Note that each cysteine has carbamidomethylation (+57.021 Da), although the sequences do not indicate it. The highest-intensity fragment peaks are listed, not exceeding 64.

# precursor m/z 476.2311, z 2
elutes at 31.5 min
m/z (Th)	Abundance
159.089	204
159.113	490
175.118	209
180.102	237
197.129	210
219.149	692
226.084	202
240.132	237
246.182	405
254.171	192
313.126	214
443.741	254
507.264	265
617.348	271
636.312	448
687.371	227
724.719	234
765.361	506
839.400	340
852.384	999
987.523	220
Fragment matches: y7 (852.384), y6 (765.361), a2 (159.113), y5 (636.312), y4 (507.264), y1 (175.118)
Call: VSEEFNAR (confidence 0.99)
Modified residues: none; Error: +2.0 ppm; Matched intensity: 41%; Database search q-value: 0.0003; Observed mass: 950.448 Da; Residues whose order the peaks leave open: F5-A7

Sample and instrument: Sample: Aquifex aeolicus. The peptides come from proteins digested with trypsin. These are HCD spectra acquired on Q Exactive.